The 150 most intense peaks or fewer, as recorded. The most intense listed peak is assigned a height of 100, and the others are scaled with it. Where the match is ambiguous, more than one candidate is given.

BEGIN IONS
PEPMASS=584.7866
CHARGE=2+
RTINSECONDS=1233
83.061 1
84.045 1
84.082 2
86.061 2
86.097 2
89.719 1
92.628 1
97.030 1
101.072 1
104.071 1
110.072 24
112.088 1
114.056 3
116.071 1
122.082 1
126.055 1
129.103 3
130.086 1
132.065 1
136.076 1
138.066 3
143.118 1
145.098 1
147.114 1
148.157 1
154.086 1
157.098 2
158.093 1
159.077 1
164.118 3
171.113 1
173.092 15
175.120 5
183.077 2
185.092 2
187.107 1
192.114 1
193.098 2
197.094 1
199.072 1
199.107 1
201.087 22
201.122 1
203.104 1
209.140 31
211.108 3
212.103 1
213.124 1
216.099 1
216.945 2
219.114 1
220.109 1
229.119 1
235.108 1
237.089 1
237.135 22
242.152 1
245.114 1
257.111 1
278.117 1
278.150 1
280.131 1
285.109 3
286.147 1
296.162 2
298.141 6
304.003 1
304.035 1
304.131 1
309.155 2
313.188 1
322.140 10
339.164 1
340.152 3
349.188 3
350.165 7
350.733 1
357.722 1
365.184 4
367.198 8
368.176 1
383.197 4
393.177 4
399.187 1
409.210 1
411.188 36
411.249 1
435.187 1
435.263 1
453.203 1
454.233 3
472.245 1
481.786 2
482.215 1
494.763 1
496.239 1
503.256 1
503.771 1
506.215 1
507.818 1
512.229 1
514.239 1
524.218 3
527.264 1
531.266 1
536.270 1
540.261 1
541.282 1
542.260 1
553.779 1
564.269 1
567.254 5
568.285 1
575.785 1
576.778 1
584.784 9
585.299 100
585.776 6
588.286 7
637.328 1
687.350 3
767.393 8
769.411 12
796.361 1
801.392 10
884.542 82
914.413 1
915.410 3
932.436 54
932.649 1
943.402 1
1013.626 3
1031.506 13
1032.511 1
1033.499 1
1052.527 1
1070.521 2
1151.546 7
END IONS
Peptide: HVMNVGNQNR [0.99]
Modifications: none
Monoisotopic mass: 1167.5567 Da
Matched intensity: 31%
Bonds covered: 7 of 9
Organism: Homo sapiens
Precursor neutral mass: 1167.559 Da
Order not shown by the fragments: N7-N9
Assignments: 175.120 y1, 531.266 y4, 588.286 y5, 687.350 y6, 801.392 y7, 932.436 y8, 1031.506 y9, 237.135 b2, 368.176 b3, 482.215 b4, 158.093 y1-NH3, 514.239 y4-NH3, 915.410 y8-NH3, 350.165 b3-H2O, 209.140 a2, 575.785 p-H2O++, 584.784 p++, 84.045 imm(Q-NH3), 101.072 imm(Q), 110.072 imm(H), 112.088 imm(R-NH3), 1032.511 y9 isotope

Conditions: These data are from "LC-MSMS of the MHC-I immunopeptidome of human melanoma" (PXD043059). Sample source (organism): Homo sapiens. Recorded for this sample: extract: MHC class I immunoprecipitated peptides. There was no protease digestion in this experiment. Instrument | orbitrap.